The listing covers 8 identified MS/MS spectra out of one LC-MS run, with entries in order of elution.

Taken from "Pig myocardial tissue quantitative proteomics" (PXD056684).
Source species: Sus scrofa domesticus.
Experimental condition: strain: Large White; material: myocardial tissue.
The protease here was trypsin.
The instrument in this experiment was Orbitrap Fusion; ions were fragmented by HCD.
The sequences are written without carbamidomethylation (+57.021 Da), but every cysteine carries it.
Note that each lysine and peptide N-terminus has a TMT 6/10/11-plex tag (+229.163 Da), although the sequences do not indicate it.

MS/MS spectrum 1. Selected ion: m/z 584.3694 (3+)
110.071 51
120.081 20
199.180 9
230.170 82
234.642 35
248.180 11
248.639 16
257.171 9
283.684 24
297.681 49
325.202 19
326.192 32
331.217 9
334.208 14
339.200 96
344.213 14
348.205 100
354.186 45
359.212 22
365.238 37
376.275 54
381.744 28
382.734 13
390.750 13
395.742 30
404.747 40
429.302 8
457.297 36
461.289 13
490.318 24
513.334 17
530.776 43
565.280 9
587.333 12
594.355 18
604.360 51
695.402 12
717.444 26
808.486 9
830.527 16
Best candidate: NLHTLILINNK
Confidence: 99%
Annotated peaks:
y1: 376.275
y2: 490.318
y3: 604.360
y4: 717.444
y5: 830.527
b1: 344.213
b2: 457.297
b3: 594.355
b3 2+: 297.681
b4: 695.402
b4 2+: 348.205
b5: 808.486
b5 2+: 404.747
b6 2+: 461.289
y3-NH3: 587.333
b4-H2O 2+: 339.200
b5-H2O 2+: 395.742
a2: 429.302
imm(H): 110.071
tag ion: 230.170

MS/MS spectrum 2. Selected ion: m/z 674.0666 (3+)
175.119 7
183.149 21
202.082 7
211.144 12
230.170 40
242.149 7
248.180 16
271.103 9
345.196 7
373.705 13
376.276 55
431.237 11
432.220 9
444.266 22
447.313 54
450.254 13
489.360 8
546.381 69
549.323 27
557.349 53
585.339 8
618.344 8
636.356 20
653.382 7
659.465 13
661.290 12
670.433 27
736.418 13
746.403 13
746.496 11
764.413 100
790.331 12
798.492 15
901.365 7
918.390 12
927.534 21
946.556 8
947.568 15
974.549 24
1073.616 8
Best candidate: YGVSQPLVSNSIVAK
Confidence: 99%
Annotated peaks:
y1: 376.276
y2: 447.313
y3: 546.381
y4: 659.465
y5: 746.496
y7: 947.568
b2: 450.254
b3: 549.323
b4: 636.356
b5: 764.413
b7: 974.549
b8: 1073.616
b4-H2O: 618.344
b5-H2O: 746.403
a5: 736.418
a7: 946.556
internal PL-CO: 183.149
internal SN: 202.082
internal PL: 211.144
tag ion: 230.170

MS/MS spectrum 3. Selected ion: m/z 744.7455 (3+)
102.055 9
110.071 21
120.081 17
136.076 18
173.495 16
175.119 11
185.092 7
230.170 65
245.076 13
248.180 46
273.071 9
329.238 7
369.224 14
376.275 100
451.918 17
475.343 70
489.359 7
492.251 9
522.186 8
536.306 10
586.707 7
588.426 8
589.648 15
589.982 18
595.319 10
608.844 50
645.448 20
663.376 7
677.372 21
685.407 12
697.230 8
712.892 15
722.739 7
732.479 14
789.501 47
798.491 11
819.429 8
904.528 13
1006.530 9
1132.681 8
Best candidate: GLLDGLVNGASPSAGVPEPPR
Confidence: 90%
Annotated peaks:
y1: 175.119
y3: 369.224
y5: 595.319
y10: 1006.530
b5: 685.407
b6: 798.491
imm(E): 102.055
tag ion: 230.170

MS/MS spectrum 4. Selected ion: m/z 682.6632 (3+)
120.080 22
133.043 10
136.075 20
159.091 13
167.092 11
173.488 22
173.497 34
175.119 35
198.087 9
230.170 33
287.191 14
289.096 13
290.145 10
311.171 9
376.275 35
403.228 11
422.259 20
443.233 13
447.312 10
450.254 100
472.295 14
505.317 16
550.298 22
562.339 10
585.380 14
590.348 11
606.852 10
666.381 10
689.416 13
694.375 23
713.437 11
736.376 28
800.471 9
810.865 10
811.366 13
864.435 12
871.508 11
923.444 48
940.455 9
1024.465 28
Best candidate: GYPFNDVCQWFIDR
Confidence: 99%
Annotated peaks:
y1: 175.119
y2: 290.145
y3: 403.228
y4: 550.298
y5: 736.376
y6: 864.435
y7: 1024.465
b1: 287.191
b2: 450.254
b4: 694.375
b6: 923.444
a2: 422.259
a4: 666.381
internal CQ: 289.096
imm(F): 120.080
imm(C(cam)): 133.043
imm(Y): 136.075
imm(W): 159.091
tag ion: 230.170

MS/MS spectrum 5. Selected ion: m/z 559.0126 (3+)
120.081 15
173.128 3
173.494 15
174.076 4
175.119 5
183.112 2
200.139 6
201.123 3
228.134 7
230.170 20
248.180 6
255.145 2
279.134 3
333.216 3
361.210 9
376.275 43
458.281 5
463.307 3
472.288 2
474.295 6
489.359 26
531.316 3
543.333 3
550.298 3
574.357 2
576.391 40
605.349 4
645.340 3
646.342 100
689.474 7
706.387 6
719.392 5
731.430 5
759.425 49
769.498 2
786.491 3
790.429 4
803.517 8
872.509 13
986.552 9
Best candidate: MIGDIINLSLK
Confidence: 99%
Annotated peaks:
y1: 376.275
y2: 489.359
y3: 576.391
y4: 689.474
y5: 803.517
b1: 361.210
b2: 474.295
b3: 531.316
b4: 646.342
b5: 759.425
b6: 872.509
b7: 986.552
y5-NH3: 786.491
a1: 333.216
a5: 731.430
internal LS-CO: 173.128
internal LS-H2O: 183.112
internal IN-CO: 200.139
internal LS: 201.123
internal IN: 228.134
tag ion: 230.170

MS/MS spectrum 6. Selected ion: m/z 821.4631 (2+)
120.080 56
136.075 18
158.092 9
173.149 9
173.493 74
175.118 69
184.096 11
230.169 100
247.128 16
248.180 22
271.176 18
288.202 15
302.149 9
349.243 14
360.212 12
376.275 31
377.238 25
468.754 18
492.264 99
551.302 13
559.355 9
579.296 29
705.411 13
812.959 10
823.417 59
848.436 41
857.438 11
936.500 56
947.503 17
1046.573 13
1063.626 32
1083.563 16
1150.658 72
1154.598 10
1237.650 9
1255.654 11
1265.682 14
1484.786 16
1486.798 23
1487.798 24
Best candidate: FDSPFLFATVLR
Confidence: 99%
Annotated peaks:
y1: 175.118
y2: 288.202
y5: 559.355
y9: 1063.626
y10: 1150.658
y11: 1265.682
b1: 377.238
b2: 492.264
b3: 579.296
b5: 823.417
b6: 936.500
b7: 1083.563
b8: 1154.598
b9: 1255.654
y1-NH3: 158.092
y2-NH3: 271.176
b9-H2O: 1237.650
a1: 349.243
a3: 551.302
imm(F): 120.080
tag ion: 230.169

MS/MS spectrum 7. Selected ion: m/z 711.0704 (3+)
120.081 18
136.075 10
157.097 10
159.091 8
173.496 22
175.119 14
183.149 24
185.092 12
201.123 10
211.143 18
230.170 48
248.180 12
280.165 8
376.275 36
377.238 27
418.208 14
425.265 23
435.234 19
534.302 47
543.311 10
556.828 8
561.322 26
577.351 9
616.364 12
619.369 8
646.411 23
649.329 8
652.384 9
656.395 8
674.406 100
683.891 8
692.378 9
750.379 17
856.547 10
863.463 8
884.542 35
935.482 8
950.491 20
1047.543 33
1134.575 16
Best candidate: FPSLPLLSPSLTDVPYR
Confidence: 99%
Annotated peaks:
y1: 175.119
y3: 435.234
y4: 534.302
y5: 649.329
y6: 750.379
y7: 863.463
y8: 950.491
y9: 1047.543
y10: 1134.575
b1: 377.238
b3: 561.322
b4: 674.406
b6: 884.542
y3-NH3: 418.208
b3-H2O: 543.311
b4-H2O: 656.395
a4: 646.411
a6: 856.547
internal PS-CO: 157.097
internal LP-CO: 183.149
internal PS: 185.092
internal SL: 201.123
internal LP: 211.143
imm(F): 120.081
imm(Y): 136.075
tag ion: 230.170

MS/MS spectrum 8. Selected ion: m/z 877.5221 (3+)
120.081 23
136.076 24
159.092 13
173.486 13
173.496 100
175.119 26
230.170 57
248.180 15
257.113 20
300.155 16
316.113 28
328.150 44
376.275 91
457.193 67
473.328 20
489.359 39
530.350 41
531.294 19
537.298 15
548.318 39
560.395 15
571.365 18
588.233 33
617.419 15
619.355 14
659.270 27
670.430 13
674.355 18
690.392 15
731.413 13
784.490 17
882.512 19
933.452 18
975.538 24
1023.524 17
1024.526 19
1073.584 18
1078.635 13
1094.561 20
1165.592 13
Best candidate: LIDVPDPVPALDLGQQLQLK
Confidence: 90%
Annotated peaks:
y1: 376.275
y2: 489.359
y3: 617.419
b3: 571.365
b4: 670.430
b6: 882.512
b8: 1078.635
tag ion: 230.170